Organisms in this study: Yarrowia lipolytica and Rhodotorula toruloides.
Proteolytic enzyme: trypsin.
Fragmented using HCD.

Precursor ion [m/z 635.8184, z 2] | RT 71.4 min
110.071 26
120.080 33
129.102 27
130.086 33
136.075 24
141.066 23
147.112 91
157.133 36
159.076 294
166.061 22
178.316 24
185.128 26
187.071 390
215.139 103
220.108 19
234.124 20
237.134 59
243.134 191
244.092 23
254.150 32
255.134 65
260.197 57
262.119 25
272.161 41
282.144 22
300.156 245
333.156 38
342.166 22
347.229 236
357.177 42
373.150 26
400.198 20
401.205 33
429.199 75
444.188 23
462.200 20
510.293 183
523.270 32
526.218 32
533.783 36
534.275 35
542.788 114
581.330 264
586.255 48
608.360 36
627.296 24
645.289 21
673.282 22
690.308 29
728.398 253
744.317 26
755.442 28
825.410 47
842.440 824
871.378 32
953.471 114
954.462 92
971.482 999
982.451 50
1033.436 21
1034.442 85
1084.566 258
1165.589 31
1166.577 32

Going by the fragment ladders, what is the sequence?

Taking the precursor at m/z 635.8184 with its charge of 2+, we get a neutral mass of 1269.622 Da.

y-ion series, C-terminus onward, starting at 19.018 (water plus a proton):
y1 147.112: +128.094 = K
y2 260.197: +113.085 = L/I
y3 347.229: +87.032 = S
y4 510.293: +163.064 = Y
y5 581.330: +71.037 = A
y6 728.398: +147.068 = F
y7 842.440: +114.042 = N
y8 971.482: +129.042 = E
y9 1084.566: +113.084 = L/I
Delta mass, final y ion to intact peptide (MH+): 186.06 = maybe W, or A + D, or E + G; order not shown

b ladder from the N-terminus, baseline proton = 1.007:
b ion 187.071: +186.064 = maybe W, or A + D, or E + G; order not shown
b ion 300.156: +113.085 = L/I
b ion 429.199: +129.043 = E
b ion 690.308: +261.109 = maybe F + N; order not shown

What the steps support is <186.064>LENFAYSLK; they leave the rest open. Any L could be I.

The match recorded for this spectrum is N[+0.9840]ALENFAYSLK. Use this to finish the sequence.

186.064 Da is N[+0.9840]A, whose residues add up to 186.064.
Whole peptide: calculated 1269.624 Da, measured 1269.622.

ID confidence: good
Ions assigned:
mz,ion
147.11,y1
260.20,y2
347.23,y3
510.29,y4
581.33,y5
728.40,y6
842.44,y7
971.48,y8
1084.57,y9
542.79,y9 2+
187.07,b2
300.16,b3
429.20,b4
690.31,b6
129.10,y1-H2O
130.09,y1-NH3
825.41,y7-NH3
953.47,y8-H2O
954.46,y8-NH3
533.78,y9-H2O 2+
534.28,y9-NH3 2+
282.14,b3-H2O
526.22,b5-NH3
673.28,b6-NH3
744.32,b7-NH3
159.08,a2
272.16,a3
401.21,a4
157.13,internal-AL-CO
185.13,internal-AL
215.14,internal-LE-CO
234.12,internal-NF-CO
243.13,internal-LE
244.09,internal-EN
262.12,internal-NF
333.16,internal-NFA
357.18,internal-LEN
462.20,internal-ENFA
120.08,Imm-F
136.08,Imm-Y